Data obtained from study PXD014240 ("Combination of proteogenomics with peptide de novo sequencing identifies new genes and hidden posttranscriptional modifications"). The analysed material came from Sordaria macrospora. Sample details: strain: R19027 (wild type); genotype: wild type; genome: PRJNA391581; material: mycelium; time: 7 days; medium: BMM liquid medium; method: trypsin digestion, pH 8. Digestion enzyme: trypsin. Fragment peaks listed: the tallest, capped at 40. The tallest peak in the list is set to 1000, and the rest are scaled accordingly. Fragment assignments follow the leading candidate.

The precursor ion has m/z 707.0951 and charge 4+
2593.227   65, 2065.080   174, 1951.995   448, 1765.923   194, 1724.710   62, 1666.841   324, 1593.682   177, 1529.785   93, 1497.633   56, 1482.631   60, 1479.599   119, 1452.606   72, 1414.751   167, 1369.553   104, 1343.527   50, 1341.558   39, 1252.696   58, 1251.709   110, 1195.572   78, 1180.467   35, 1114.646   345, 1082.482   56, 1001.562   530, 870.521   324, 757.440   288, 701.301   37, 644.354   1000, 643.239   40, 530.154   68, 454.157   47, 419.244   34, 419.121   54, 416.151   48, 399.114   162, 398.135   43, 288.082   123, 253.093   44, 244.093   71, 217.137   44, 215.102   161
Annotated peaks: 419.244 = y(3) +MLR | 644.354 = y(5) +PQ | 757.440 = y(6) +L | 870.521 = y(7) +L | 1001.562 = y(8) +M | 1114.646 = y(9) +L | 1251.709 = y(10) +H | 1414.751 = y(11) +Y | 1529.785 = y(12) +D | 1666.841 = y(13) +H | 1765.923 = y(14) +V | 1951.995 = y(15) +W | 2065.080 = y(16) +I | 215.102 = b(2) +DV | 2593.227 = y(21)-H2O | 244.093 = internal QD | 253.093 = internal HD | 288.082 = internal DGD | 419.121 = internal DGDM
What it could be:
* DVQDGDMIWVHDYHLMLLPQMLR | very strong
Chemical formula: C126H193N33O35S3; Monoisotopic mass: 2824.3499 Da; Precursor mass error: +0.5 ppm; Explained intensity: 76%; Bonds covered: 14 of 22; Source protein: Trehalose-6-phosphate synthase (SMACR_06043, A0A8S8ZHB7); Order not fixed by the main ion series: D1-V2, Q3-M7, P19-Q20, M21-R23